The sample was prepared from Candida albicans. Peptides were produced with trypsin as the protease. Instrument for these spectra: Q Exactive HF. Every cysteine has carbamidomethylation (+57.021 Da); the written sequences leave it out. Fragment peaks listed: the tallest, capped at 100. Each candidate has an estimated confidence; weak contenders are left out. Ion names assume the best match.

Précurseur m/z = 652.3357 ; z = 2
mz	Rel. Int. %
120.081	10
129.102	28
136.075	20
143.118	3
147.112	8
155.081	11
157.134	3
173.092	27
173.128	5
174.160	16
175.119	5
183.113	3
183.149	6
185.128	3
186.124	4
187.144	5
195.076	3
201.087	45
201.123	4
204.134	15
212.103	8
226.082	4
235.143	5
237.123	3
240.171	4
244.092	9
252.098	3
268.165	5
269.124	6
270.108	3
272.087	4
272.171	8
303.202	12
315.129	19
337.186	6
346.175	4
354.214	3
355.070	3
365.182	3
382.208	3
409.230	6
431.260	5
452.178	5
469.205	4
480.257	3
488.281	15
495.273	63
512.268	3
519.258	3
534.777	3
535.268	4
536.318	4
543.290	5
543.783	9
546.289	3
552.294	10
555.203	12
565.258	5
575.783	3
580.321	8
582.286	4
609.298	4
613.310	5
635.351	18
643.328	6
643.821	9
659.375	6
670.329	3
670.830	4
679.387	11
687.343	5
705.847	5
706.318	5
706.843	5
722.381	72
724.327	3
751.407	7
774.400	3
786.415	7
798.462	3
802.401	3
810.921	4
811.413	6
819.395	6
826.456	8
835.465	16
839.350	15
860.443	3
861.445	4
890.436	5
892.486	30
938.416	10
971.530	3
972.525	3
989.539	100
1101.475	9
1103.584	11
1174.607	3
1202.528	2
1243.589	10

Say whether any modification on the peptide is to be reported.
None.

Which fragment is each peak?
mz,ion
147.11,y1
204.13,y2
303.20,y3
431.26,y4
488.28,y5
635.35,y6
722.38,y7
835.47,y8
892.49,y9
989.54,y10
495.27,y10 2+
1103.58,y11
552.29,y11 2+
201.09,b2
315.13,b3
469.21,b5
582.29,b6
129.10,y1-H2O
186.12,y2-H2O
409.23,y8-H2O 2+
971.53,y10-H2O
543.29,y11-H2O 2+
543.78,y11-NH3 2+
452.18,b5-NH3
565.26,b6-NH3
173.09,a2
643.33,prec-H2O 2+
643.82,prec-NH3 2+
155.08,int(PG)
212.10,int(NP)
226.08,int(EN-H2O)
244.09,int(EN)
268.17,int(PGI)
269.12,int(NPG)
382.21,int(NPGI)
120.08,F immonium

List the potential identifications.
AENPGISFGQVGK - high, 99%
Likely interfering peptide: VTYVDDESAFR (2+, m/z 651.30): y1 175.12, b2 201.12, y4 480.26, y5 609.30, y6 724.33, y7 839.35, y8 938.42, y9 1101.48, y10 1202.53